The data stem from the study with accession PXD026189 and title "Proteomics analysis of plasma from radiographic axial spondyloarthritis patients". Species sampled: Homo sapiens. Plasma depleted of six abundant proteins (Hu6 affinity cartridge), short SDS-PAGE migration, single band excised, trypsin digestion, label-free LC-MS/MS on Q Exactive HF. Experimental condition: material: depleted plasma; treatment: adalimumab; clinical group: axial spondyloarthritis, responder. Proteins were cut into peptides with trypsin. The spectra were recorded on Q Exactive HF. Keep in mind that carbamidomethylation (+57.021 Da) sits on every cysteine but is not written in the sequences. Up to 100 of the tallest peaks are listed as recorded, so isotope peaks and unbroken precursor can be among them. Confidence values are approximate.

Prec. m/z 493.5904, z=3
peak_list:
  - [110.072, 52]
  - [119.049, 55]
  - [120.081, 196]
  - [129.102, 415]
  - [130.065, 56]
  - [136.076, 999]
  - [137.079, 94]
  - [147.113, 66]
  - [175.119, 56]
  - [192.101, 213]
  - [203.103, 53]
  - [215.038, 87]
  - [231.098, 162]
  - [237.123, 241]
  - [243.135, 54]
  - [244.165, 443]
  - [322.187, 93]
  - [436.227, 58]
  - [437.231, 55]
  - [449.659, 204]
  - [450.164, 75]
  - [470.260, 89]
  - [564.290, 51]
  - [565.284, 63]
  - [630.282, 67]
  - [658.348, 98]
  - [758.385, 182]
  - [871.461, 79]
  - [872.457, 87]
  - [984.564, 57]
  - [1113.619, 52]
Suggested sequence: YTTEIIKCPQ(deam)PK, confident
PTMs: deamidation on Q10 | Formula: C66H107N15O21S | Calculated monoisotopic mass: 1477.7487 Da | Cleavages seen: 6 of 11 | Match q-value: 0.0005 | Residues whose order the peaks leave open: T2-I5, K7-C8, P9-Q10
Ions assigned:
129.102	y1-H2O+
136.076	imm(Y)
137.079	imm(Y) isotope
147.113	y1+
203.103	TT internal
231.098	TE internal
237.123	a2+
243.135	EI internal
244.165	y2+
470.260	y4+
658.348	y11++
758.385	y6+
871.461	y7+
872.457	y7+ isotope